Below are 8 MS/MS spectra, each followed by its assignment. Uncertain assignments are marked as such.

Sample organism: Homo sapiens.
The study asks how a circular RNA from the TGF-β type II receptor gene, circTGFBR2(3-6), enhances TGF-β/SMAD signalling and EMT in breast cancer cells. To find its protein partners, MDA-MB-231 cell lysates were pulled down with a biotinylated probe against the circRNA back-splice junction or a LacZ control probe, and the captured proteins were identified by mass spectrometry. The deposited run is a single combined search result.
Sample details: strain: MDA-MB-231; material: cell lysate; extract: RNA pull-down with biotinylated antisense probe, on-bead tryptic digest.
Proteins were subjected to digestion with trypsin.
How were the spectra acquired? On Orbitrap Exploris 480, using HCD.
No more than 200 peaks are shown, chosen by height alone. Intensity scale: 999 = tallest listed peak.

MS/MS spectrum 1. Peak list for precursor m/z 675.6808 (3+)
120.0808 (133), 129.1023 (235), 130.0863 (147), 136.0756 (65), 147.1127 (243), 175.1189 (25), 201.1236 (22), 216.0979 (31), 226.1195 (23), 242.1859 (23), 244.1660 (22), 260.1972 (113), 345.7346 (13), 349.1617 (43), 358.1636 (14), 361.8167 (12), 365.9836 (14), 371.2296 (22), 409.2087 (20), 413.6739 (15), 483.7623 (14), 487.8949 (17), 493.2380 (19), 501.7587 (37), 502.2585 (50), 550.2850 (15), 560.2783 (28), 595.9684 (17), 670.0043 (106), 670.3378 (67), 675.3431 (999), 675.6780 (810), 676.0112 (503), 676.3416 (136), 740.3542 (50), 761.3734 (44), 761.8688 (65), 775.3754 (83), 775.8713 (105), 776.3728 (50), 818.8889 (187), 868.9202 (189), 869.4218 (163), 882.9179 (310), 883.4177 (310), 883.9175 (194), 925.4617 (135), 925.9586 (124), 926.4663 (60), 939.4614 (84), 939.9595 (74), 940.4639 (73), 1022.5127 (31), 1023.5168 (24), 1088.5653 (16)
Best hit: unknown

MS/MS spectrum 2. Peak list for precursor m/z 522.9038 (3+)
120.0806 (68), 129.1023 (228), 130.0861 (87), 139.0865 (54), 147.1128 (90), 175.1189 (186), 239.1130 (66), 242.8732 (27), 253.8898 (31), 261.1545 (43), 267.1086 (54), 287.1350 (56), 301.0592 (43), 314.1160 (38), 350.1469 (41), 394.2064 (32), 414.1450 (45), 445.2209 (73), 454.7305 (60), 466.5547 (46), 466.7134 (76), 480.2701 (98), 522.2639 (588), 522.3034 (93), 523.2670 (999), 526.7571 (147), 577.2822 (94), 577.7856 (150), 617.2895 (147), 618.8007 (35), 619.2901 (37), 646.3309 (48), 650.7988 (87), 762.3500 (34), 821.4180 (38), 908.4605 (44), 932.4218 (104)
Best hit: not identified

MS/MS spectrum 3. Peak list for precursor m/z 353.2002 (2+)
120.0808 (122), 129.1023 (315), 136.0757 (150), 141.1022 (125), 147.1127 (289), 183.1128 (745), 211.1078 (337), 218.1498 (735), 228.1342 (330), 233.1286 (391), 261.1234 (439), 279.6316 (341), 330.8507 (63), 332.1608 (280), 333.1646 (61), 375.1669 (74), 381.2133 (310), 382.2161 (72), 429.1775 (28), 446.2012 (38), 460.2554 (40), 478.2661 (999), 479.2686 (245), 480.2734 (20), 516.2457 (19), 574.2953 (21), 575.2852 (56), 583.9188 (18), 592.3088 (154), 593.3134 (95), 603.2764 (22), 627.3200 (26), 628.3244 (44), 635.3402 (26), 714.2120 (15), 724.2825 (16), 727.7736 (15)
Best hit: no reliable match

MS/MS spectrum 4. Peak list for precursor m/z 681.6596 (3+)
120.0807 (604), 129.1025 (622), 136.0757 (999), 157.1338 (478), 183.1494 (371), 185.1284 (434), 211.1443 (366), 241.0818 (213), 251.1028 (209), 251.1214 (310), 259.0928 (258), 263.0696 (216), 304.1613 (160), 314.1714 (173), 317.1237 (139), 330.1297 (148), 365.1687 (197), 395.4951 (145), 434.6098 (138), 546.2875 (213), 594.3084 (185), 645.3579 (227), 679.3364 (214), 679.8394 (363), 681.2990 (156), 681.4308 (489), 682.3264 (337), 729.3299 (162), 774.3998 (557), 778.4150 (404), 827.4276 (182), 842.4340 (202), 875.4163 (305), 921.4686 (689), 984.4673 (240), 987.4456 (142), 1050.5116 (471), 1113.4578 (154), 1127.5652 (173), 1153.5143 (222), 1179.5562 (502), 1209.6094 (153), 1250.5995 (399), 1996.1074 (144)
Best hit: no confident match

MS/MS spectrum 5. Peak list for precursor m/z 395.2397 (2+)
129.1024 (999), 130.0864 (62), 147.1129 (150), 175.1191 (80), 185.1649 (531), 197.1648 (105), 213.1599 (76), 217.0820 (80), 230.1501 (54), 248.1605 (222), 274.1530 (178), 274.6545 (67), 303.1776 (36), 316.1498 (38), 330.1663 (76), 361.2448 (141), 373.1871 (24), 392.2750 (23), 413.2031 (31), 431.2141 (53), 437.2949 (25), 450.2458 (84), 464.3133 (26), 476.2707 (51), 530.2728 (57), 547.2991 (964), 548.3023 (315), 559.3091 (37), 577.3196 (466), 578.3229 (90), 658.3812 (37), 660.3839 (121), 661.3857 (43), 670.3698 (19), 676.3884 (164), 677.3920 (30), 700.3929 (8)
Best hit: LVTDLTK, 0.98
Molecular formula: C35H64N8O12 | Error: +0.6 ppm | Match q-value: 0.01 | Residues the ladder does not order: none
Ions assigned:
ion	m/z
y1-H2O+	129.1024
a2+	185.1649
y5+	577.3196
y2+	248.1605
y6+	676.3884
y1+	147.1129
y3+	361.2448
y5+ iso1	578.3229
b2+	213.1599
int TDL	330.1663
y1-NH3+	130.0864
y2-H2O+	230.1501
int TDLT	431.2141
y4+	476.2707
int VTD	316.1498
y5-H2O+	559.3091
y6-H2O+	658.3812
y6+ iso1	677.3920

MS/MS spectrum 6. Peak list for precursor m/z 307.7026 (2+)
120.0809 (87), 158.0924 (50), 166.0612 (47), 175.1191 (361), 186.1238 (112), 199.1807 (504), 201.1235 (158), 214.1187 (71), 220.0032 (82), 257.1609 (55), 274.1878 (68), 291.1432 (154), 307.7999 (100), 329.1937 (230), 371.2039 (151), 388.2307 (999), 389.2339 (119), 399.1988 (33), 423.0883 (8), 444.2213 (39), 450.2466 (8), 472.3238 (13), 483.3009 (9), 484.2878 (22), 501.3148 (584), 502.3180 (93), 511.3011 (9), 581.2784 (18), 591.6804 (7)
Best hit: no reliable match

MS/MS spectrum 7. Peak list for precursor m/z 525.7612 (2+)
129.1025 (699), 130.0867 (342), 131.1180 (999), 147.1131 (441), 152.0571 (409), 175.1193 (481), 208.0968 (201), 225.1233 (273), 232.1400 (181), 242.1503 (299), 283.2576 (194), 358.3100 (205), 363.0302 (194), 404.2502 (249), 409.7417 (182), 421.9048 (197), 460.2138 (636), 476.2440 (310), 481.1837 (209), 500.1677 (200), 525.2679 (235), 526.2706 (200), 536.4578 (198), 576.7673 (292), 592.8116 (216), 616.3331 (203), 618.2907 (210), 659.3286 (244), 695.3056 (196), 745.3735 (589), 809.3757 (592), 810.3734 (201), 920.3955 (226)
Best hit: not identified

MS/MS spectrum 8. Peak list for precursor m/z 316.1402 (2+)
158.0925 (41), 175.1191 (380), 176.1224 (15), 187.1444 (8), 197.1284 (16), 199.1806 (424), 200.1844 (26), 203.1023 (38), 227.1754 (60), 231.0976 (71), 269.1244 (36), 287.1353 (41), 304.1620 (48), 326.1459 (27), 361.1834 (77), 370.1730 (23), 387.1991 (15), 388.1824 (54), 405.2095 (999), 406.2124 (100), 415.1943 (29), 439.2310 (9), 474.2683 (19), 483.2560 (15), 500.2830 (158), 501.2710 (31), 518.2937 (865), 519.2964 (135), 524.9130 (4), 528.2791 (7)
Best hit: unassigned